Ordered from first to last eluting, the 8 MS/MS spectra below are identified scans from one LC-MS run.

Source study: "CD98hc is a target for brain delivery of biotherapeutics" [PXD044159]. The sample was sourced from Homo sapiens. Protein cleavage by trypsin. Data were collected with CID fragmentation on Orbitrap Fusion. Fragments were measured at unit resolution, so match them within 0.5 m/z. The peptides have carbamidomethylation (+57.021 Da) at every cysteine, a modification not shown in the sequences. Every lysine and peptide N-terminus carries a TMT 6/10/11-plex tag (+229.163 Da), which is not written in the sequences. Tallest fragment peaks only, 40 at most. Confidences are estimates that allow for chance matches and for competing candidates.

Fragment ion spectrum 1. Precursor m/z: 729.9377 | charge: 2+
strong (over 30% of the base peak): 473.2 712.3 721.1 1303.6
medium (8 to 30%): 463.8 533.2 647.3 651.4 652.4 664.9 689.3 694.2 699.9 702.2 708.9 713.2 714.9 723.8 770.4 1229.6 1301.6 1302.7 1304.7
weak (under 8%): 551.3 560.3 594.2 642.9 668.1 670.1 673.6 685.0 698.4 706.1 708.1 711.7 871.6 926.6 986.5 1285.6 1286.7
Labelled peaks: 473.2 (y2 +PK), 560.3 (y3 +S), 770.4 (y5 +PL), 926.6 (y6 +R), 463.8 (y6 2+), 533.2 (b3 +SSE), 689.3 (b4 +R), 986.5 (b7 +PLS), 721.1 (p-H2O 2+)
Hits: {"SSERPLSPK": "99%"}
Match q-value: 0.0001 | Source protein: Rho guanine nucleotide exchange factor 6 (ARHGEF6, Q15052) | Position in protein: 219-227

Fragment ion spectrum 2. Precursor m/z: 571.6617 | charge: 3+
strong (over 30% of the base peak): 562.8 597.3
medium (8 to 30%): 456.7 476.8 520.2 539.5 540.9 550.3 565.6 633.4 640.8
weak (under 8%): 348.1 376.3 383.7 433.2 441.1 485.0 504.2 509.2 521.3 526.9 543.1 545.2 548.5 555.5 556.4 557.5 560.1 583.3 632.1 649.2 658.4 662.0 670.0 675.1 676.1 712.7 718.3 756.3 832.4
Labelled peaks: 376.3 (y1 +K), 433.2 (y2 +G), 520.2 (y3 +S), 633.4 (y4 +L), 832.4 (y6 +AQ), 383.7 (b6 2+), 476.8 (b8 2+ +DA), 540.9 (b9 2+ +Q), 597.3 (b10 2+ +L), 640.8 (b11 2+ +S), 565.6 (p-H2O 3+), 521.3 (y3 M+1)
Hits: {"GGTLHADAQLSGK": "99%"}
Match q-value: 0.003 | Source protein: Calcium-dependent secretion activator 2 (CADPS2, Q86UW7) | Position in protein: 608-620

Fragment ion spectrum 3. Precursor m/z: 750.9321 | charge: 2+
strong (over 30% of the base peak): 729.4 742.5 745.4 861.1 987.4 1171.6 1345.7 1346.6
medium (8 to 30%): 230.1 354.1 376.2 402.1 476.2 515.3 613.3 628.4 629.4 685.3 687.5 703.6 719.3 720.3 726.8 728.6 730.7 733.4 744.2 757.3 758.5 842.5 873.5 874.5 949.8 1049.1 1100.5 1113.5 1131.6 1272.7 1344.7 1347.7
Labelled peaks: 744.2 (y7), 873.5 (y8 +E), 402.1 (b2 +TA), 515.3 (b3 +L), 628.4 (b4 +L), 757.3 (b5 +E), 354.1 (y3-NH3), 1113.5 (b9-NH3), 729.4 (a5)
Hits: {"TALLEANSTPVR": "90%"}
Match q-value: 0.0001 | Source protein: Isoform 2 of Pleckstrin homology domain-containing family B member 1 (PLEKHB1, Q9UF11-2) | Position in protein: 121-132

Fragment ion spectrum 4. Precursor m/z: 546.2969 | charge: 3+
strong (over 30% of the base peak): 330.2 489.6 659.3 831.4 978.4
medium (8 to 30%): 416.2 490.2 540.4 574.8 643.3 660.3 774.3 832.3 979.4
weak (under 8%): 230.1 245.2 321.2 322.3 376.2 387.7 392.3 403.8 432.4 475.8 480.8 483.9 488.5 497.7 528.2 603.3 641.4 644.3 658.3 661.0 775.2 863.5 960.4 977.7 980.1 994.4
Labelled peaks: 376.2 (y1 +K), 245.2 (y2 2+ +L), 977.7 (b6), 574.8 (b8 2+ +GN), 643.3 (y4-NH3), 432.4 (a2), 489.6 (b6 2+ or y2), 644.3 (y4-NH3 M+1)
Hits: {"DDPFCIGNLK": "99%"}
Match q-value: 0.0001 | Source protein: Dystonin (DST, Q03001) | Position in protein: 3221-3230

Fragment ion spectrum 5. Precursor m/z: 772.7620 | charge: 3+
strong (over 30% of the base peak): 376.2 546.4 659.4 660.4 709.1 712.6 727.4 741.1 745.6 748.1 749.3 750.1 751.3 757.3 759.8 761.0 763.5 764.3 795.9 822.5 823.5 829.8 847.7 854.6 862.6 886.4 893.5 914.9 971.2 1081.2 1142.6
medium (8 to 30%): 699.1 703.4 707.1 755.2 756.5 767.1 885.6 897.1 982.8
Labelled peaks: 376.2 (y1 +K), 546.4 (y3 +GL), 659.4 (y4 +I), 822.5 (y5 +Y), 893.5 (y6 +A), 795.9 (y12 2+), 727.4 (b5), 1142.6 (b8 +YHD), 712.6 (b11 2+ +GSH), 748.1 (b12 2+ +A), 829.8 (b13 2+ +Y), 886.4 (b14 2+ +I), 914.9 (b15 2+ +G), 971.2 (b16 2+ +L), 703.4 (b11-H2O 2+), 767.1 (p-H2O 3+), 660.4 (y4 M+1), 823.5 (y5 M+1)
Hits: {"VAVVEYHDGSHAYIGLK": "99%"}
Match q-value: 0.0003 | Source protein: von Willebrand factor (VWF, P04275) | Position in protein: 1316-1332

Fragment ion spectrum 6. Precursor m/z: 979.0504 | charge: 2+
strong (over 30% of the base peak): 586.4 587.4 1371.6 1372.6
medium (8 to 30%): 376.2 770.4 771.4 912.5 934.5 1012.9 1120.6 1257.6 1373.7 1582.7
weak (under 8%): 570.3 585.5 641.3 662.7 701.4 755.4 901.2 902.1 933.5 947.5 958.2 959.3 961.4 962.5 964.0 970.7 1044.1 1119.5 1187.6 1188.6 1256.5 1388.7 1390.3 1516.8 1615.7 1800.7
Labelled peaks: 376.2 (y1 +K), 586.4 (y3 +PI), 701.4 (y4 +D), 1187.6 (y7 +YWH), 570.3 (b3 +LVQ), 641.3 (b4 +A), 770.4 (b5 +E), 933.5 (b6 +Y), 1119.5 (b7 +W), 1256.5 (b8 +H), 1371.6 (b9 +D), 587.4 (y3 M+1)
Hits: {"LVQAEYWHDPIK": "99%"}
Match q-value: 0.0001 | Source protein: Palmitoyl-protein thioesterase 1 (PPT1, P50897) | Position in protein: 180-191

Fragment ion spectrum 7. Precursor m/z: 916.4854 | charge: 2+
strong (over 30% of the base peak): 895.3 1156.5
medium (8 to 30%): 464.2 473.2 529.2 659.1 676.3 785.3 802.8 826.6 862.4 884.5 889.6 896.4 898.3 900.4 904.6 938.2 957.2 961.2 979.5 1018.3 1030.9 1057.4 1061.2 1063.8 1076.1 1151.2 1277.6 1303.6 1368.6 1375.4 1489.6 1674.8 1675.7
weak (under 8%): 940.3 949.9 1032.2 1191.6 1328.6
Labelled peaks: 1368.6 (y11), 464.2 (b2 +FS), 862.4 (b6), 1328.6 (b10), 676.3 (b4 or y5), 1156.5 (y9 or b8)
Hits: {"FSPDGEFFATAGK": "90%"}
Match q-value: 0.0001 | Source protein: DmX-like protein 1 (DMXL1, Q9Y485) | Position in protein: 176-188

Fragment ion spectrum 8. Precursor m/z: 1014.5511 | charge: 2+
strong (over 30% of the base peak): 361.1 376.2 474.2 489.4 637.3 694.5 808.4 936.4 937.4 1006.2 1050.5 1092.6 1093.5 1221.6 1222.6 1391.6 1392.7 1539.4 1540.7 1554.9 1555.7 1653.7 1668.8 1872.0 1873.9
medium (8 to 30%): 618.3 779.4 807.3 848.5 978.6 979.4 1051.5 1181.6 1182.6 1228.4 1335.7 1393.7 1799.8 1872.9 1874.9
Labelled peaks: 376.2 (y1 +K), 489.4 (y2 +L), 618.3 (y3 +E), 978.6 (y6 +MTQ), 1092.6 (y7 +N), 1221.6 (y8 +E), 1391.6 (y10 +GL), 1554.9 (y11 +Y), 361.1 (b1 +M), 474.2 (b2 +L), 637.3 (b3 +Y), 694.5 (b4 +G), 807.3 (b5 +L), 936.4 (b6 +E), 1050.5 (b7 +N), 1181.6 (b8 +M), 1539.4 (b11 +TQE), 1392.7 (b10-H2O), 779.4 (a5), 1051.5 (b7 M+1), 1093.5 (y7 M+1)
Hits: {"MLYGLENMTQELK": "99%"}
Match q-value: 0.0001 | Source protein: Laminin subunit alpha-2 (LAMA2, P24043) | Position in protein: 1608-1620